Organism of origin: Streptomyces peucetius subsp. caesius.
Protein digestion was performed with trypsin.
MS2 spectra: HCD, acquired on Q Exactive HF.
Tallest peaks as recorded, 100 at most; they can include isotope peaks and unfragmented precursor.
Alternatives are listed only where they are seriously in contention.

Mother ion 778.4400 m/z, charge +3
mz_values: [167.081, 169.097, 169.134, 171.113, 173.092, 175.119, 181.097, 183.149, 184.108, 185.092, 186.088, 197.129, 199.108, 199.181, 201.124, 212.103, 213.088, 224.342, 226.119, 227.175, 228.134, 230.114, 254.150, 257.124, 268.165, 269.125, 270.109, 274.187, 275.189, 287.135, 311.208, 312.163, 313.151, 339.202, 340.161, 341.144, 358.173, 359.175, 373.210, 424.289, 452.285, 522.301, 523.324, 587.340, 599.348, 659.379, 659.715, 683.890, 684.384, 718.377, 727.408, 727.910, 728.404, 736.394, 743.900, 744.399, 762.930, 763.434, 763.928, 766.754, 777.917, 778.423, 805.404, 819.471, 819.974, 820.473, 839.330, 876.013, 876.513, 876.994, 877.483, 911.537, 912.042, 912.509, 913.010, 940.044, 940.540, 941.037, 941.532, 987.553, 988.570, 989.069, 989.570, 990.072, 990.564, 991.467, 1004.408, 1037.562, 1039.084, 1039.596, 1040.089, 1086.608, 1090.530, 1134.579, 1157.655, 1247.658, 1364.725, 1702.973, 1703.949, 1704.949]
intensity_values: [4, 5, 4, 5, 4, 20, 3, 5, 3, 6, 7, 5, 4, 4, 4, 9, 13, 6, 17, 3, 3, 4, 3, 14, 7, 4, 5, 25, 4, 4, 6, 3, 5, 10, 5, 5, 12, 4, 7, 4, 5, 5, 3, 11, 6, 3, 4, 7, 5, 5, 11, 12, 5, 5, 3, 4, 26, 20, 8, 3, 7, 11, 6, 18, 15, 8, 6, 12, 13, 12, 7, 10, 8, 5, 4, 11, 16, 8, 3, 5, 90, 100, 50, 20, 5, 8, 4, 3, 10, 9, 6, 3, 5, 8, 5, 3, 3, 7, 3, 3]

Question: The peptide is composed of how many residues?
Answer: Its length is 24 residues.

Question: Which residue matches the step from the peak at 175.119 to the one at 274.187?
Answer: The gap equals 99.068 and corresponds to valine (V), which has a residue mass of 99.068.

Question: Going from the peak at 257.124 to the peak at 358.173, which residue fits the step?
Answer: The gap comes to 101.049. The residue that fits is threonine (T), residue mass 101.048.

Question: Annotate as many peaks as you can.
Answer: 175.119 [y1]; 274.187 [y2]; 599.348 [y5]; 683.890 [y13 2+]; 727.408 [y14 2+]; 762.930 [y15 2+]; 819.471 [y16 2+]; 876.013 [y17 2+]; 911.537 [y18 2+]; 940.044 [y19 2+]; 988.570 [y20 2+]; 1039.084 [y21 2+]; 257.124 [b3]; 358.173 [b4]; 1037.562 [y9-NH3]; 340.161 [b4-H2O]; 341.144 [b4-NH3]; 169.134 [int. PV-CO]; 171.113 [int. GL]; 181.097 [int. TP-H2O]; 186.088 [int. GQ]; 197.129 [int. PV]; 199.108 [int. TP]; 199.181 [int. LL-CO]; 212.103 [int. QT-H2O]; 226.119 [int. PGA]; 227.175 [int. LL]; 230.114 [int. QT]; 269.125 [int. GQT-H2O]; 287.135 [int. GQT]; 339.202 [int. PGAL]; 452.285 [int. PGALL]; 523.324 [int. PGALLA]; 275.189 [y2 iso1]; 359.175 [b4 iso1]; 727.910 [y14 2+ iso1]; 763.434 [y15 2+ iso1]; 819.974 [y16 2+ iso1]; 820.473 [y16 2+ iso2]; 876.513 [y17 2+ iso1]; 912.042 [y18 2+ iso1]; 940.540 [y19 2+ iso1]; 941.037 [y19 2+ iso2]; 941.532 [y19 2+ iso3]; 989.069 [y20 2+ iso1]; 989.570 [y20 2+ iso2]; 990.072 [y20 2+ iso3]

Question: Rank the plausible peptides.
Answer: AGQTPGALLASGLAAVAERPVEVR
Estimated confidence: very high

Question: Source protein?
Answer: SGNH/GDSL hydrolase family protein (OGH68_14160, A0ABY6IHM2), residues 81 to 104.

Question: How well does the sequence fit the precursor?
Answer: m/z calculated: 778.4360. Resulting error: +5.1 ppm.

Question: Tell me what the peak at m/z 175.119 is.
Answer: The ion y1 accounts for m/z 175.119: the last residue (R), charge 1+.